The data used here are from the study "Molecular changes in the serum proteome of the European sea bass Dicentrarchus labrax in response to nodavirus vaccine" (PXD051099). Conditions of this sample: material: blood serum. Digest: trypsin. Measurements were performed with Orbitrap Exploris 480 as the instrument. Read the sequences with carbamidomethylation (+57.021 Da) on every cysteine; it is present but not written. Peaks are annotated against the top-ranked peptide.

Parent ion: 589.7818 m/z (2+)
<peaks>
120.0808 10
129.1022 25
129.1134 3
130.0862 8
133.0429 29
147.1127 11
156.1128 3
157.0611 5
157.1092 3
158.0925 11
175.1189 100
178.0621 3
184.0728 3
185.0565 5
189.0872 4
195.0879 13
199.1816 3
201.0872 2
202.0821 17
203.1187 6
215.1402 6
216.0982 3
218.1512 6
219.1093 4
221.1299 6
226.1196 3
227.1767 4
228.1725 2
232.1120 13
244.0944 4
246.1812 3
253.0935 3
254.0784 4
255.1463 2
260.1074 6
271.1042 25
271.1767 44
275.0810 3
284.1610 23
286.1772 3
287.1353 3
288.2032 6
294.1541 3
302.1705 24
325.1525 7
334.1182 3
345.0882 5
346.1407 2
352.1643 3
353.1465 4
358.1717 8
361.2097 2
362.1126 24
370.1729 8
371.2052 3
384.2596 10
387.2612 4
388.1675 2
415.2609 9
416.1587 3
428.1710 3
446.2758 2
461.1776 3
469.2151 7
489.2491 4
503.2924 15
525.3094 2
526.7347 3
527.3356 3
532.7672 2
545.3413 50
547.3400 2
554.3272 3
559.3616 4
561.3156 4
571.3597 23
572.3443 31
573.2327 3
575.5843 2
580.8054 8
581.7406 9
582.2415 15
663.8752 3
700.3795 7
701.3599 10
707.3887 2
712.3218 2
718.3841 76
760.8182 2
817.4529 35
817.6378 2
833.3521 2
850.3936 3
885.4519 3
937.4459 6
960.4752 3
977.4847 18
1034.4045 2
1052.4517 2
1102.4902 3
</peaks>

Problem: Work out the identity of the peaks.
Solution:
- 175.1189: y1
- 288.2032: y2
- 446.2758: y4
- 503.2924: y5
- 718.3841: y7
- 817.4529: y8
- 977.4847: y9
- 489.2491: y9^2
- 202.0821: b2
- 362.1126: b3
- 461.1776: b4
- 157.1092: y1-H2O
- 158.0925: y1-NH3
- 271.1767: y2-NH3
- 700.3795: y7-H2O
- 701.3599: y7-NH3
- 184.0728: b2-H2O
- 185.0565: b2-NH3
- 345.0882: b3-NH3
- 334.1182: a3
- 216.0982: int. QS
- 232.1120: int. CV-CO
- 260.1074: int. CV
- 275.0810: int. NC
- 388.1675: int. CVQ
- 129.1134: immonium R
- 133.0429: immonium C(cam)

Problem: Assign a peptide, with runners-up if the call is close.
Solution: SNCVQSGSALR 0.99

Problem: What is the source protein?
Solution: SRCR domain-containing protein (A0A8C4DVX8), residues 231 to 241.

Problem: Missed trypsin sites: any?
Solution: No.

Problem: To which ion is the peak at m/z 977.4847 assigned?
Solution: Ion: y9. m/z: 977.4847. Corresponds to the last 9 residues (CVQSGSALR), charge 1+.

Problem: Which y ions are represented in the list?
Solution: y1, y2, y4, y5, y7, y8 and y9.